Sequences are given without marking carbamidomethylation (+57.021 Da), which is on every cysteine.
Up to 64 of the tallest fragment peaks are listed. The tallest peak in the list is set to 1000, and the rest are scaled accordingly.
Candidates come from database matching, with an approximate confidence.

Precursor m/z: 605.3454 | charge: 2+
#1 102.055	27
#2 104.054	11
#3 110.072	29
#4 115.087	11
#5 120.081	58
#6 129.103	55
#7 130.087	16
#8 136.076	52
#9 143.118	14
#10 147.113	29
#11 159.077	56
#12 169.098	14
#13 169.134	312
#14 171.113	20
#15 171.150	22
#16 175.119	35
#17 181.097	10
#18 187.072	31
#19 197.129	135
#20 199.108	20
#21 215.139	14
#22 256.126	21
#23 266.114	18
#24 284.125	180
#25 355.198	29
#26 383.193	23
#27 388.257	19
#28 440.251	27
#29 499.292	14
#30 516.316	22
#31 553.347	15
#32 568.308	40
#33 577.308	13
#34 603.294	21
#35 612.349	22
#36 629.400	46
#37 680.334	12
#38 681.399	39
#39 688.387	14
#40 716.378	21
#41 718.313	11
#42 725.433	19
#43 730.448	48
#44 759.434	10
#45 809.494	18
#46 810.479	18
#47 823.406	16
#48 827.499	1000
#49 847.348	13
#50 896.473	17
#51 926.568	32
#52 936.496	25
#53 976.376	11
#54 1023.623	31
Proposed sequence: DAPVPTLQQLK - near certain, 99%
Monoisotopic mass: 1208.6765 Da | Precursor mass error: -0.2 ppm | Explained intensity: 81% | Bond coverage: 8 of 10 | Protein match: Acireductone dioxygenase (Fe(2+)-requiring) (Tb04.5D20.430, Q57UT9) | Location: 117-127 | Organism: Trypanosoma brucei | Observed mass: 1208.676 Da | Stretches of unproven order: D1-A2, Q9-L10
Peak assignments:
#1 102.055	27 unassigned
#2 104.054	11 unassigned
#3 110.072	29 unassigned
#4 115.087	11 unassigned
#5 120.081	58 unassigned
#6 129.103	55 y1-H2O
#7 130.087	16 y1-NH3
#8 136.076	52 unassigned
#9 143.118	14 unassigned
#10 147.113	29 y1
#11 159.077	56 a2
#12 169.098	14 int(AP)
#13 169.134	312 int(PV-CO)
#14 171.113	20 int(PT-CO)
#15 171.150	22 unassigned
#16 175.119	35 unassigned
#17 181.097	10 int(PT-H2O)
#18 187.072	31 b2
#19 197.129	135 int(PV)
#20 199.108	20 int(PT)
#21 215.139	14 int(TL)
#22 256.126	21 a3
#23 266.114	18 b3-H2O
#24 284.125	180 b3
#25 355.198	29 a4
#26 383.193	23 b4
#27 388.257	19 y3
#28 440.251	27 int(PTLQ)
#29 499.292	14 y4-NH3
#30 516.316	22 y4
#31 553.347	15 unassigned
#32 568.308	40 int(PTLQQ)
#33 577.308	13 unassigned
#34 603.294	21 unassigned
#35 612.349	22 unassigned
#36 629.400	46 y5
#37 680.334	12 unassigned
#38 681.399	39 unassigned
#39 688.387	14 unassigned
#40 716.378	21 unassigned
#41 718.313	11 unassigned
#42 725.433	19 unassigned
#43 730.448	48 y6
#44 759.434	10 unassigned
#45 809.494	18 y7-H2O
#46 810.479	18 y7-NH3
#47 823.406	16 unassigned
#48 827.499	1000 y7
#49 847.348	13 unassigned
#50 896.473	17 unassigned
#51 926.568	32 y8
#52 936.496	25 unassigned
#53 976.376	11 unassigned
#54 1023.623	31 y9

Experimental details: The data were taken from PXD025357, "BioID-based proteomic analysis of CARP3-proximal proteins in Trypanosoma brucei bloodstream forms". Species sampled: Trypanosoma brucei. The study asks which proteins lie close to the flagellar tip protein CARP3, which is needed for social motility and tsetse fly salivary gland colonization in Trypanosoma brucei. Sample conditions: material: cells; time: bloodstream form. Protein digestion was performed with trypsin. Acquired on Q Exactive. Fragments with a clear isotope pattern were recalculated as singly charged ions.